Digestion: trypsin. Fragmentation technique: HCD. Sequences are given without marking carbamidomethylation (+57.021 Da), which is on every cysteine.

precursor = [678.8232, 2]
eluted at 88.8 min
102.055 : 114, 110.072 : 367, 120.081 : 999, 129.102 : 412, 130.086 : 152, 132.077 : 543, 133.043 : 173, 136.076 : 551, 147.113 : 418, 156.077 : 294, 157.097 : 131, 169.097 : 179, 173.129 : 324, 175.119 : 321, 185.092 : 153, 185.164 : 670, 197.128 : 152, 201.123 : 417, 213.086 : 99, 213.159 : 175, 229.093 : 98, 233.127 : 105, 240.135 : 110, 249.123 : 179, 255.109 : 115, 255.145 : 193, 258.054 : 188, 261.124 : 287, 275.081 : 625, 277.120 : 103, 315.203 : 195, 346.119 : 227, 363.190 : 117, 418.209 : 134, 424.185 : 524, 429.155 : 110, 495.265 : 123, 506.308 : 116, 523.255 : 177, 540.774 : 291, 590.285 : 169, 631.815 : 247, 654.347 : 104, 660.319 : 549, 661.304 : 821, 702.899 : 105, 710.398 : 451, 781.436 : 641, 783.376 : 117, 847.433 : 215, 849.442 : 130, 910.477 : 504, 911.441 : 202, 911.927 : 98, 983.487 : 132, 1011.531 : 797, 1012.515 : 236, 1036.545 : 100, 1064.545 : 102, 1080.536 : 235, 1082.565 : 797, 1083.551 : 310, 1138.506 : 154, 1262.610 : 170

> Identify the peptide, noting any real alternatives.
NCATEAGFFAIR 99%

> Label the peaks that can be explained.
120.08,imm F
1011.53,y9
1082.57,y10
781.44,y7
275.08,b2
910.48,y8
710.40,y6
175.12,y1
346.12,b3
258.05,b2-NH3
133.04,imm C(cam)
506.31,y4
102.06,imm E
429.16,b4-H2O
1064.55,y10-H2O

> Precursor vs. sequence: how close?
Error in ppm: +1.9 (calculated m/z 678.8219).

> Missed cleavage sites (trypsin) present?
None.